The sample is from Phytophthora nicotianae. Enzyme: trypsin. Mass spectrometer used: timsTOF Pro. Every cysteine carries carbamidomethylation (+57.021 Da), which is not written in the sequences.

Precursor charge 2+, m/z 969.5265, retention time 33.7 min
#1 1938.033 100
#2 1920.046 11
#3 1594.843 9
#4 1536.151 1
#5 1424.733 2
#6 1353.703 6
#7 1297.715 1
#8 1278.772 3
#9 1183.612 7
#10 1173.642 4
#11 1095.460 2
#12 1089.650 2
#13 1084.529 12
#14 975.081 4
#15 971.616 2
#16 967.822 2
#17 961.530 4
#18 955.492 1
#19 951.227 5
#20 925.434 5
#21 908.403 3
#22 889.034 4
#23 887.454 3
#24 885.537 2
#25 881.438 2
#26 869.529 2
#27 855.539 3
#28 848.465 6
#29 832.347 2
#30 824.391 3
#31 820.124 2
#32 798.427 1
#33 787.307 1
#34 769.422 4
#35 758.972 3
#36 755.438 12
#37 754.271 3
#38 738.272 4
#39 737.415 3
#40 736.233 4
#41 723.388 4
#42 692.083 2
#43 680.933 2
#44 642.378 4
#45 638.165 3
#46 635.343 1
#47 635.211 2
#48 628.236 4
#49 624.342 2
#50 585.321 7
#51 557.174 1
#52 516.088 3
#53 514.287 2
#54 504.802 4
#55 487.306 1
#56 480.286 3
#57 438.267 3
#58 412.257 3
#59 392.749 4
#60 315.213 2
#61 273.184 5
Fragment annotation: y7+ at 769.422; y9+ at 955.492; y10+ at 1084.529; y11+ at 1183.612; y13+ at 1353.703; y14+ at 1424.733; y16+ at 1594.843; y17++ at 848.465; b5+ at 514.287; b6+ at 585.321; b8+ at 755.438; b7-H2O+ at 624.342; b8-H2O+ at 737.415; b18-H2O++ at 887.454; prec+ at 1938.033
Best match: ELTGLAGIVEADN[+0.9840]HALSVK
Confidence in the match: fair, 70%
Close rivals: none
Precursor neutral mass: 1937.038 Da